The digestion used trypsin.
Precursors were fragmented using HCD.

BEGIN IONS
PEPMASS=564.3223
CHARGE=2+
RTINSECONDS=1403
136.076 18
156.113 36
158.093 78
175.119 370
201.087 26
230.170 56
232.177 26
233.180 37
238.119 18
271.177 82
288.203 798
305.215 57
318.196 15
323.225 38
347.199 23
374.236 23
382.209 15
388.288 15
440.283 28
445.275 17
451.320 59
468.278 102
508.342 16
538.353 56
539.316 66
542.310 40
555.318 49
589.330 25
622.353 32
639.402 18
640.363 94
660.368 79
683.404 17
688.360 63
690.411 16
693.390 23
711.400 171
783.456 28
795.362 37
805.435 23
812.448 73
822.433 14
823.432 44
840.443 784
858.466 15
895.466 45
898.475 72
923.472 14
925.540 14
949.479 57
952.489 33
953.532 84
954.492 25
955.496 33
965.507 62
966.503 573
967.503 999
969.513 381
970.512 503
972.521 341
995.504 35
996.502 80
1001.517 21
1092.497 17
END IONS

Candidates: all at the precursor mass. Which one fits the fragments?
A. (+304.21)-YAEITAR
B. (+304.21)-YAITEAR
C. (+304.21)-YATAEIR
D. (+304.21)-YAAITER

C
How many b and y ions does each candidate match? 7 for A, 6 for B, 10 for C and 6 for D.

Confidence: very high
Peak labels: 136.076 -> immonium Y, 158.093 -> y1-17, 175.119 -> y1, 201.087 -> AE internal, 271.177 -> y2-17, 288.203 -> y2, 305.215 -> intact tag, 440.283 -> a1, 468.278 -> b1, 539.316 -> b2, 555.318 -> prec-18^2, 589.330 -> y5, 622.353 -> b3-18, 640.363 -> b3, 660.368 -> y6, 683.404 -> a4, 693.390 -> b4-18, 711.400 -> b4, 812.448 -> a5, 822.433 -> b5-18, 840.443 -> b5, 953.532 -> b6